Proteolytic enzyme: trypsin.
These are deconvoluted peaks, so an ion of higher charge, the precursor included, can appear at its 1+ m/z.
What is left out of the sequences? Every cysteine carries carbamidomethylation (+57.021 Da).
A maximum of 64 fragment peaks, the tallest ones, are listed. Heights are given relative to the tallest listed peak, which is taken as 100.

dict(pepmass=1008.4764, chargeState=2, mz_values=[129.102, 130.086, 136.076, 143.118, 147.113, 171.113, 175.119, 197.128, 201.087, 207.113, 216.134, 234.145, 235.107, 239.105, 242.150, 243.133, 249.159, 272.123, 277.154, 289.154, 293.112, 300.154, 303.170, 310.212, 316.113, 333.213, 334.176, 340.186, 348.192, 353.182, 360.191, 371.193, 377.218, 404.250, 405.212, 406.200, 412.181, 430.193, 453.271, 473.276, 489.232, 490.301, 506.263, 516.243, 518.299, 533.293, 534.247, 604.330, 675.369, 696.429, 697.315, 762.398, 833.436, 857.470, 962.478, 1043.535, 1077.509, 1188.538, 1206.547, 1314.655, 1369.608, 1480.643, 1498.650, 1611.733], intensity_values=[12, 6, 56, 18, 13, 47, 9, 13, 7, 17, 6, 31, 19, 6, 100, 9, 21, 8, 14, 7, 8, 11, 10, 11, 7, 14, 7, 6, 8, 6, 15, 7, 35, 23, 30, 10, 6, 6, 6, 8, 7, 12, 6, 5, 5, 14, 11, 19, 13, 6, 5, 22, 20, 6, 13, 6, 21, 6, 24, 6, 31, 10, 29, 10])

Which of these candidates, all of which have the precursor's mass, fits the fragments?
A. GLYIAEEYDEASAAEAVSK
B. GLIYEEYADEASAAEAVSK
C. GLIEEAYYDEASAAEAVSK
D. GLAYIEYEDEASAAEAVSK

Which one? D, GLAYIEYEDEASAAEAVSK. Matched b and y ions by option: 16 for A, 12 for B, 12 for C and 19 for D.

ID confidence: 0.99
Fragment matches: 129.10 y1-H2O; 130.09 y1-NH3; 136.08 imm Y; 143.12 a2; 147.11 y1; 171.11 b2; 201.09 internal-EA; 207.11 internal-AY-CO; 216.13 y2-H2O; 234.15 y2; 235.11 internal-AY; 242.15 b3; 243.13 internal-IE; 249.16 internal-YI-CO; 272.12 internal-AAE; 277.15 internal-YI; 293.11 internal-EY; 300.15 internal-EAV; 316.11 internal-DEA; 333.21 y3; 348.19 internal-LAY; 371.19 internal-AEAV; 377.22 a4; 404.25 y4; 405.21 b4; 406.20 internal-YIE; 490.30 a5; 518.30 b5; 533.29 y5; 604.33 y6; 675.37 y7; 762.40 y8; 833.44 y9; 962.48 y10; 1077.51 y11; 1188.54 y12-H2O; 1206.55 y12; 1369.61 y13; 1480.64 y14-H2O; 1498.65 y14; 1611.73 y15